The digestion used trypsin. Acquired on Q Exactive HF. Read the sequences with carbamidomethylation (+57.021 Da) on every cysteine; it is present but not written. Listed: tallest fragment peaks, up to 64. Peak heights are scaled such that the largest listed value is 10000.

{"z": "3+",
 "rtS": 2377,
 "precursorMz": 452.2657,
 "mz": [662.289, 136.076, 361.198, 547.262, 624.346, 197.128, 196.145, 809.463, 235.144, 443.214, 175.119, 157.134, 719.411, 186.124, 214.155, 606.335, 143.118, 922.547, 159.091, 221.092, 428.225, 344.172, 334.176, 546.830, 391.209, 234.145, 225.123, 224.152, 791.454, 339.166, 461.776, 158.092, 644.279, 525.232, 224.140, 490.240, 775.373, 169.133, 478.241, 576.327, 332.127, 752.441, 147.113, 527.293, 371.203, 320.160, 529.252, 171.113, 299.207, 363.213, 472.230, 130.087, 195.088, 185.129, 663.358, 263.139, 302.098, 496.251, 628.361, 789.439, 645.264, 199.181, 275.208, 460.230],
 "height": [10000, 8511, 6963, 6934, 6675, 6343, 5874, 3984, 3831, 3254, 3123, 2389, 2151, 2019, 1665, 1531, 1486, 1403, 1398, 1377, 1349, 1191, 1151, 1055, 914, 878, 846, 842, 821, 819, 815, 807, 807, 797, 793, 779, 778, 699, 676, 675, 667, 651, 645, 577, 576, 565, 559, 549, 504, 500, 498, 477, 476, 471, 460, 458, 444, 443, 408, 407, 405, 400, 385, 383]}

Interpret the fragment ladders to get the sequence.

Precursor neutral mass is 1353.775 Da (m/z 452.2657, charge state 3+).

y ladder as read from the C-terminus, with water plus a proton (19.018) as the base:
y1 147.113: +128.095 = K
y2 234.145: +87.032 = S
y3 371.203: +137.058 = H
y4 428.225: +57.022 = G
y5 527.293: +99.068 = V
y6 624.346: +97.053 = P
y7 752.441: +128.095 = K
y8 809.463: +57.022 = G
y9 922.547: +113.084 = L/I
Between the last y ion and the whole peptide (MH+): 432.24 = a gap that this step does not resolve

b fragments, read from the N-terminus, starting with one proton (1.007):
b2 263.139: +262.132 = possibly V + Y
b3 320.160: +57.021 = G

Between the cleavages of b 320.160 and y 922.547, by the precursor mass: 113.08 = L/I

So far the sequence reads {262.132}GLLGKPVGHSK, with masses in place of the unread parts. Each L may be isoleucine.

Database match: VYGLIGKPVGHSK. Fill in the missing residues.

VY accounts for the 262.132 gap (calc. 262.132).
Peptide mass: 1353.777 Da (calculated).

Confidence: 98%
Interpreted peaks: {"immonium Y": 136.076, "y6": 624.346, "y8": 809.463, "a2": 235.144, "y6-18": 606.335, "y9": 922.547, "y4": 428.225, "internal-YGL": 334.176, "y11^2": 546.830, "internal-PVGH": 391.209, "y2": 234.145, "y8-18": 791.454, "y9^2": 461.776, "internal-PVGHS": 478.241, "y7": 752.441, "y1": 147.113, "y5": 527.293, "y3": 371.203, "b3": 320.160, "internal-IGK": 299.207, "y1-17": 130.087, "b2": 263.139, "y12^2": 628.361}